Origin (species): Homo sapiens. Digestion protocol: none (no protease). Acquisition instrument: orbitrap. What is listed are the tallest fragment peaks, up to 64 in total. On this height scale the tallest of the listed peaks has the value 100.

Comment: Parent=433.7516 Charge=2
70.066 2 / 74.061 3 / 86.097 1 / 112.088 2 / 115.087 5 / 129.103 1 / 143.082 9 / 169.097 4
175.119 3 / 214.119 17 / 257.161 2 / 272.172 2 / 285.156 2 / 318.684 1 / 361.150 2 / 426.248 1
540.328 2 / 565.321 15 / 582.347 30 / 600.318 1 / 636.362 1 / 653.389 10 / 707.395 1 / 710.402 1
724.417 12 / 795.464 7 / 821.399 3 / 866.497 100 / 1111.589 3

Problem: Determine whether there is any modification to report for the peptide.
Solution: No, none.

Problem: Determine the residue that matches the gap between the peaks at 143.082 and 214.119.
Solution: The gap comes to 71.037. The residue that fits is alanine (A), residue mass 71.037.

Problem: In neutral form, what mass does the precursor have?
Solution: That works out to 865.489 Da: (m/z − 1.00728) × 2.

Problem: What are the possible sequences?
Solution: AAAARPGPR
Reliability: high
Close rivals: -

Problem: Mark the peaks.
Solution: 866.497: precursor, 582.347: y5, 214.119: b3, 565.321: y5-NH3, 724.417: y7, 653.389: y6, 143.082: b2, 795.464: y8, 115.087: a2, 175.119: y1, 70.066: imm. P, 257.161: a4, 272.172: y2, 285.156: b4, 112.088: imm. R-NH3, 426.248: y4, 636.362: y6-NH3, 707.395: y7-NH3, 318.684: y6-NH3++

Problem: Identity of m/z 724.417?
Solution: For m/z 724.417, the assignment is y7: the last 7 residues (AARPGPR), charge 1+.

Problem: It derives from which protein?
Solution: Putative uncharacterized protein ASB16-AS1 (ASB16-AS1, Q495Z4), residues 58 to 66.

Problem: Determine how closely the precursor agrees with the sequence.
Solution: The expected m/z is 433.7514, making the error +0.5 ppm.

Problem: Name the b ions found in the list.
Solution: b2, b3 and b4.